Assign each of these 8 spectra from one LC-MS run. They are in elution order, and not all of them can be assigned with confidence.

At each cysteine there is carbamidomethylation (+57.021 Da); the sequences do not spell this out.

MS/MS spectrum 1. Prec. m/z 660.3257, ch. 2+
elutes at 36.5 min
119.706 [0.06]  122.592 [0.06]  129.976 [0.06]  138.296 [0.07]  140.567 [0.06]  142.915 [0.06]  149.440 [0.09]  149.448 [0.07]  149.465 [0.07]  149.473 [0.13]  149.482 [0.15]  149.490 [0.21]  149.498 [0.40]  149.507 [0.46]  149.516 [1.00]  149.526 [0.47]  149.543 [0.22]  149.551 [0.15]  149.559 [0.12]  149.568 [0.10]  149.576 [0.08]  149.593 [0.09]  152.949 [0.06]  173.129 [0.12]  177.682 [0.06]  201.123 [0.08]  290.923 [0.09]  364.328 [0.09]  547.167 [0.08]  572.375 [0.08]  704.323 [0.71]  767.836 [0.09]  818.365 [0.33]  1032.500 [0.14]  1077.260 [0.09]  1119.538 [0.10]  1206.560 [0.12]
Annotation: 704.323 -> y6, 818.365 -> y7, 1032.500 -> y9, 173.129 -> a2, 1206.560 -> y11, 1119.538 -> y10, 201.123 -> b2
Assignment: ISSTLNPESTDR (probable, 90%)

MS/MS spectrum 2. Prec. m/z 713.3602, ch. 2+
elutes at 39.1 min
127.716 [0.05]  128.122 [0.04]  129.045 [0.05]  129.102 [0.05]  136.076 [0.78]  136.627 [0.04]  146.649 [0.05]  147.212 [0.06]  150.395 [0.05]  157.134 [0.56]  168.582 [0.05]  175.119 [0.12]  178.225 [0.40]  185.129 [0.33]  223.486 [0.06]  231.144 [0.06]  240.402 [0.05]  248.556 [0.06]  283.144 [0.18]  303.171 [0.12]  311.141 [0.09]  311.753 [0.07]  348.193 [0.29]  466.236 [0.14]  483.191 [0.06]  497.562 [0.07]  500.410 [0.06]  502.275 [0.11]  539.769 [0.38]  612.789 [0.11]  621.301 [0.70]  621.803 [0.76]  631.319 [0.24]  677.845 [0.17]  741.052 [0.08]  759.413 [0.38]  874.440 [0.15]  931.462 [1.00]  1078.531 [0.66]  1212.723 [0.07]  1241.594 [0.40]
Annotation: 931.462 -> y8, 136.076 -> Imm-Y, 621.803 -> y10²⁺ isotope, 621.301 -> y10²⁺, 1078.531 -> y9, 157.134 -> a2, 1241.594 -> y10, 539.769 -> y9²⁺, 759.413 -> y6, 185.129 -> b2, 348.193 -> b3, 631.319 -> y5, 283.144 -> YF-CO internal, 677.845 -> y11²⁺, 874.440 -> y7, 466.236 -> y8²⁺, 175.119 -> y1, 502.275 -> y4, 612.789 -> y10-NH3²⁺, 311.141 -> YF internal, 483.191 -> YFGD internal
Assignment: AIYFGDKENVNR (secure, 99%)

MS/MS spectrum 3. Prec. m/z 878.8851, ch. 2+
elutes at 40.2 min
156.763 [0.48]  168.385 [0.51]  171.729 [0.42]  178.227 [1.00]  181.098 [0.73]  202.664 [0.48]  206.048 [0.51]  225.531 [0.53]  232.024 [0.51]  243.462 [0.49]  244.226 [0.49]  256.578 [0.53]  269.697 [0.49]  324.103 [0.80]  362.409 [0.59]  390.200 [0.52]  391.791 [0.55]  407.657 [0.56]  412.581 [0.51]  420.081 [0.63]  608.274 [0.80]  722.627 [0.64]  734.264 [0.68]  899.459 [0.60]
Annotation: 324.103 -> b2, 608.274 -> y5, 899.459 -> y8-CH4SO, 390.200 -> y3
Assignment: YCQDNLNQIM(+15.99)ANEK (uncertain, 60%)

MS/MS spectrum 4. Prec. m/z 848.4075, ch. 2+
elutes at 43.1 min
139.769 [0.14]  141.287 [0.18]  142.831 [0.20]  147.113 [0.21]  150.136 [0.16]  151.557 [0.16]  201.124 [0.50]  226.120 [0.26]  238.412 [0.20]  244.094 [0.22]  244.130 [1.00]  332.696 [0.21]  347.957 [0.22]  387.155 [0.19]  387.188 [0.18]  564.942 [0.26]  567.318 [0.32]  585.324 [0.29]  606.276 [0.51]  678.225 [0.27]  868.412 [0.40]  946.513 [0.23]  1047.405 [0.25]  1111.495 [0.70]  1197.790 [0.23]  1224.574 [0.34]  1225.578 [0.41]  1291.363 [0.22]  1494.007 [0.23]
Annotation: 1111.495 -> y9, 606.276 -> y5, 201.124 -> a2, 1225.578 -> y10 isotope, 868.412 -> y7, 1224.574 -> y10, 567.318 -> b5-H2O, 585.324 -> b5, 147.113 -> y1, 387.188 -> y3-H2O
Assignment: DIDKINEVYSNEEK (probable, 90%)

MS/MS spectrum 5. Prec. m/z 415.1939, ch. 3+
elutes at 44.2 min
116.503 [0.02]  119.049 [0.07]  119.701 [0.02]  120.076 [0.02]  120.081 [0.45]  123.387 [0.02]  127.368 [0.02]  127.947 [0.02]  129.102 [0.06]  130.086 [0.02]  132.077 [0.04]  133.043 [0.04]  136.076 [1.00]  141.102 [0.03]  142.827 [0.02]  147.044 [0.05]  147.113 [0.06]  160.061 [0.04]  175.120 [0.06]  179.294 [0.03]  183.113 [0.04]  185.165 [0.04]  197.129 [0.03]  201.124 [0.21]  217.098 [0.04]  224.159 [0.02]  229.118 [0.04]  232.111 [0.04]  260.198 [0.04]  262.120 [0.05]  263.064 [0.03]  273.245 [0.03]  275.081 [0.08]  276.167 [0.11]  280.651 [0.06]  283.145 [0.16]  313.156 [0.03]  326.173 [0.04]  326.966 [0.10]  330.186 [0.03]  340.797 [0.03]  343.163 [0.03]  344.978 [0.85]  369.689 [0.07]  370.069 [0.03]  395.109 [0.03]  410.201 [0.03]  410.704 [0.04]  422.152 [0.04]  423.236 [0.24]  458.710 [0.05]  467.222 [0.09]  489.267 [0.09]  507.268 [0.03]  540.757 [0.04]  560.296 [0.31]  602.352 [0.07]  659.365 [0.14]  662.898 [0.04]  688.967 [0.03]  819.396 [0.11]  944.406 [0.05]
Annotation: 136.076 -> Imm-Y, 120.081 -> Imm-F, 560.296 -> y4, 423.236 -> y3, 283.145 -> a2, 659.365 -> y5, 276.167 -> y2, 819.396 -> y6, 467.222 -> y7²⁺, 275.081 -> NC internal, 175.120 -> y1, 280.651 -> y4²⁺, 262.120 -> FN internal, 458.710 -> y7-NH3²⁺, 422.152 -> FNC internal, 540.757 -> y8²⁺, 133.043 -> Imm-C(cam), 410.201 -> y6²⁺, 330.186 -> y5²⁺
Assignment: YFNCVHFTR (secure, 99%)

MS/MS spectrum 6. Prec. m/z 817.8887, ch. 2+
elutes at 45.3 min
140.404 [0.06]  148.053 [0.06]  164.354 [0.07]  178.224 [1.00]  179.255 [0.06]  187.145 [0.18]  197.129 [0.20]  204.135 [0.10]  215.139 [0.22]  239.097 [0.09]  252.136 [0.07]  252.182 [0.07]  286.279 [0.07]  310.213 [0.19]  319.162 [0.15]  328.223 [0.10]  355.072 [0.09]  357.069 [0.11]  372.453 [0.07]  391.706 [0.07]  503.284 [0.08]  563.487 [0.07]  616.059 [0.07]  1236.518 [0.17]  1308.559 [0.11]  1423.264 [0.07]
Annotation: 215.139 -> b2, 197.129 -> b2-H2O, 310.213 -> b3-H2O, 187.145 -> a2, 1236.518 -> y11, 319.162 -> y3, 204.135 -> y2, 328.223 -> b3, 503.284 -> y5
Assignment: ITLACENDTNAIDGK (probable, 90%)

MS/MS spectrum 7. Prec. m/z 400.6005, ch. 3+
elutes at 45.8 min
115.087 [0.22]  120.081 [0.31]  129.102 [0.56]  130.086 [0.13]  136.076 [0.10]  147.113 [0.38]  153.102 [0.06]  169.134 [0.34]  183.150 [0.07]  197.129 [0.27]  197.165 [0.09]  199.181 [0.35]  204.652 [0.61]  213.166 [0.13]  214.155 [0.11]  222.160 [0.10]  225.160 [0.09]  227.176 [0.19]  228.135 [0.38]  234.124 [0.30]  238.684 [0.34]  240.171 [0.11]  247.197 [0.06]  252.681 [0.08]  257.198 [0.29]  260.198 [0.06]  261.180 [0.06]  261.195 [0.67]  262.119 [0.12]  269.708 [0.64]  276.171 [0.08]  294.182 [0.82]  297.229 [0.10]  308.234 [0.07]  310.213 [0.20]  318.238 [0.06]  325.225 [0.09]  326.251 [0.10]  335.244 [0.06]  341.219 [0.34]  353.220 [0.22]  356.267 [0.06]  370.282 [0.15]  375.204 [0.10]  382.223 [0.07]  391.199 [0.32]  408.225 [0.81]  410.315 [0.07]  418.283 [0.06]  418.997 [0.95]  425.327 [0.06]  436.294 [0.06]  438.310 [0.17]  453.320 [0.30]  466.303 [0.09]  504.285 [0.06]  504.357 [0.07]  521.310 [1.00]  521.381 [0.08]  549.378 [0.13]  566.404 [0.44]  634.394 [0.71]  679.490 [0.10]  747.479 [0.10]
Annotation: 521.310 -> y4, 294.182 -> y2, 408.225 -> y3, 634.394 -> y5, 129.102 -> b2²⁺, 566.404 -> b5, 228.135 -> IN internal, 147.113 -> y1, 199.181 -> II-CO internal, 169.134 -> PV-CO internal, 341.219 -> IIN internal, 391.199 -> y3-NH3, 120.081 -> Imm-F, 453.320 -> b4, 234.124 -> NF-CO internal, 257.198 -> b2, 197.129 -> PV internal, 310.213 -> PVI internal, 227.176 -> II internal, 438.310 -> KPVI internal, 130.086 -> y1-NH3, 549.378 -> b5-NH3, 262.119 -> NF internal, 240.171 -> b2-NH3, 679.490 -> b6, 375.204 -> INF internal, 747.479 -> y6, 325.225 -> KPV internal, 276.171 -> y2-H2O, 436.294 -> b4-NH3, 425.327 -> a4, 504.285 -> y4-NH3
Assignment: KKPVIIINFK (secure, 99%)

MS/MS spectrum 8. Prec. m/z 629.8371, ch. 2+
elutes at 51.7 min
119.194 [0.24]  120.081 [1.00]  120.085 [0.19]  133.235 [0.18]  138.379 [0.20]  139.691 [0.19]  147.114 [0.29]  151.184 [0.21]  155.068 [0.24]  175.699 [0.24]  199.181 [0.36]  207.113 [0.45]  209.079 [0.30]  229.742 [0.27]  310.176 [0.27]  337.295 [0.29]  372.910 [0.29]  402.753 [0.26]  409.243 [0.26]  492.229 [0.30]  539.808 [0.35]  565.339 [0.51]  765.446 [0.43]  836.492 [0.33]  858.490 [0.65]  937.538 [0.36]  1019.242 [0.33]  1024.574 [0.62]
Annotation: 120.081 -> Imm-F, 1024.574 -> y10, 565.339 -> y5, 207.113 -> a2, 765.446 -> y7, 937.538 -> y9, 836.492 -> y8, 147.114 -> y1, 310.176 -> y2, 409.243 -> y3
Assignment: FSSTASLGVVYK (secure, 99%)

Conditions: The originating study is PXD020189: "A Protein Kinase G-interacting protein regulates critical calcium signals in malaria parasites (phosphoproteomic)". organism=Plasmodium berghei ANKA. The study examines how the cGMP-dependent protein kinase PKG controls calcium signals in malaria parasites through its partner protein ICM1. Phosphoproteomic analysis in Plasmodium berghei gametocytes maps a densely phosphorylated ICM1 region whose phosphorylation depends on PKG activity. Proteins separated by SDS-PAGE, 180-220 kDa band excised, in-gel trypsin digestion, TiO2 then Fe-NTA phosphopeptide enrichment; nanoLC C18 90 min gradient, Orbitrap Fusion Lumos DDA with HCD. Sample details: strain: ANKA. Protease for the digest: trypsin. Acquisition was done on Orbitrap Fusion Lumos.